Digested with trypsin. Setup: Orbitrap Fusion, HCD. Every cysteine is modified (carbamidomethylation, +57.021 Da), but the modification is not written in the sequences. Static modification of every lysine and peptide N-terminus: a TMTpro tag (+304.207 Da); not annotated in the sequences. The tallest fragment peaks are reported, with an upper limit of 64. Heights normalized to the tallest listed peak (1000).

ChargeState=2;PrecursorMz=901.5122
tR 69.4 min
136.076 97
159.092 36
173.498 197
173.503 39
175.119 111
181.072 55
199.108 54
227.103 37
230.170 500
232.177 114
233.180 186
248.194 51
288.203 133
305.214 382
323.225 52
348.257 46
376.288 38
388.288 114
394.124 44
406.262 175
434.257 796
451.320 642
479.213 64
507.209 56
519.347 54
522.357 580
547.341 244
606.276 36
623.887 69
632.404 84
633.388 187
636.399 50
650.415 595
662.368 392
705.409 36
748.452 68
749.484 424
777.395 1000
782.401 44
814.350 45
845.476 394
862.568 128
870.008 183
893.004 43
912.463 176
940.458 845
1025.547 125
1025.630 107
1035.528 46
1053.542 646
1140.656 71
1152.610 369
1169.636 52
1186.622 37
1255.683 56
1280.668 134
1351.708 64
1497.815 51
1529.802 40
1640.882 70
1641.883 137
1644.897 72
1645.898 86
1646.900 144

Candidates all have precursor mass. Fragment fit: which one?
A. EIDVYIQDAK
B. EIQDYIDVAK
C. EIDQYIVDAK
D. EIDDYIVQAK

Answer: D, EIDDYIVQAK.

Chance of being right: 99%
Annotation:
b4	777.395
b5	940.458
b1	434.257
b6	1053.542
y1	451.320
y3	650.415
y2	522.357
y4	749.484
b3	662.368
intact tag	305.214
b7	1152.610
b2	547.341
y3-NH3	633.388
a5	912.463
a1	406.262
b8	1280.668
y5	862.568
a6	1025.547
y6	1025.630
immonium Y	136.076
y3-H2O	632.404
y7	1140.656
b9	1351.708
y8	1255.683
int(IDDY)	507.209
a2	519.347
b6-H2O	1035.528
int(DDY)	394.124
precursor-NH3^2	893.004